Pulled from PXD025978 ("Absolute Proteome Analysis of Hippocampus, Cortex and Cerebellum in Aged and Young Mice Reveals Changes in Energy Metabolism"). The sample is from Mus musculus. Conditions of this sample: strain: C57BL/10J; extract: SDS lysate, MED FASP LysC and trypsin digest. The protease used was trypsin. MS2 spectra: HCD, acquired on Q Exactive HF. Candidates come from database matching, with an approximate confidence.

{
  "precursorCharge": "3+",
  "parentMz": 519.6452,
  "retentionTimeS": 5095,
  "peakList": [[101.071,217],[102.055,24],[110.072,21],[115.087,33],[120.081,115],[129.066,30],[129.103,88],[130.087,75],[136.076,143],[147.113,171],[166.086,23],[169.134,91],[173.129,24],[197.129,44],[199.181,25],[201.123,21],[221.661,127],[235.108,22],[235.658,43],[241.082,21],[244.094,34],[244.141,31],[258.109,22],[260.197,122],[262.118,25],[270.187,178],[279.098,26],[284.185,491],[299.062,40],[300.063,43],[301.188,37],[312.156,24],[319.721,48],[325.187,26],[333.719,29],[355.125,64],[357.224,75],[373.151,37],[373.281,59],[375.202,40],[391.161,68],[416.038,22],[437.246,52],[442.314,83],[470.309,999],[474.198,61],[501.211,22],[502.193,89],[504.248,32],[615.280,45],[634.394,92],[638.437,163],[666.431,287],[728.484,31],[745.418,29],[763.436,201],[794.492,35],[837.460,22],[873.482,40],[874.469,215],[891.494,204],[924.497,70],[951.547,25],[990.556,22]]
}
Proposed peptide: SRLLPVQENFLLK
Assignment confidence: 0.99
PTMs: none
Molecular formula: C72H121N19O19
Calculated mass: 1555.9086 Da
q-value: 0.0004
From protein: Calretinin (Calb2, Q08331)
Location: 177-189
Protein's organism: Mus musculus
Peptide ends: one end was not made by the enzyme
What each peak is: immonium Q at 101.071, immonium E at 102.055, immonium F at 120.081, y1-H2O at 129.103, y1-NH3 at 130.087, y1 at 147.113, int PV-CO at 169.134, int PV at 197.129, b4++ at 235.658, int EN at 244.094, b2 at 244.141, int QE at 258.109, y2 at 260.197, int NF at 262.118, b5++ at 284.185, int PVQ at 325.187, b6++ at 333.719, b3 at 357.224, int ENF-H2O at 373.151, y3 at 373.281, int NFL at 375.202, int ENF at 391.161, y7-H2O++ at 437.246, a4 at 442.314, b4 at 470.309, int ENFL at 504.248, y5 at 634.394, a6 at 638.437, b6 at 666.431, y6-H2O at 745.418, y6 at 763.436, b7 at 794.492, y7-H2O at 873.482, y7-NH3 at 874.469, y7 at 891.494, y8 at 990.556